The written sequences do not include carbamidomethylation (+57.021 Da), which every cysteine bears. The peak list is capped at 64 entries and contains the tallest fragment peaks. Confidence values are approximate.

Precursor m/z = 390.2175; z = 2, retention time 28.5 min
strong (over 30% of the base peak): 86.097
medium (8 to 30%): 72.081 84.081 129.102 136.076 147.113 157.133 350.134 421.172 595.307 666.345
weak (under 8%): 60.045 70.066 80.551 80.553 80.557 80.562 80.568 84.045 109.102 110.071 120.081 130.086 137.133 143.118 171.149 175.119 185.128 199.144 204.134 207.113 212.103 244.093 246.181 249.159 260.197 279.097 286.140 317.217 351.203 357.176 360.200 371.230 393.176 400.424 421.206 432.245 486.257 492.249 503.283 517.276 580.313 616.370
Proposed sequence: IAYDAVK
Confidence in the match: 99%
Calculated mass: 778.4225 Da
Share of listed intensity explained: 74%
Cleavages seen: 6 of 6
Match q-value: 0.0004
From protein: T-complex protein 1 subunit gamma (A0A3Q0KEY1)
Species: Schistosoma mansoni
Assigned peaks: {"72.081": "imm V", "84.081": "imm K-NH3", "86.097": "imm L/I", "129.102": "y1-H2O", "130.086": "y1-NH3", "136.076": "imm Y", "147.113": "y1", "157.133": "a2", "185.128": "b2", "246.181": "y2", "279.097": "internal YD", "286.140": "internal DAV", "317.217": "y3", "350.134": "internal AYD", "421.172": "internal AYDA", "432.245": "y4", "595.307": "y5", "666.345": "y6"}

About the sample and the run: Derived from Schistosoma mansoni. Experimental condition: material: esophageal fragment of adult worm; time: adult, 45 days after mouse infection. The peptides result from digestion with trypsin. The peptides were measured on Q Exactive HF.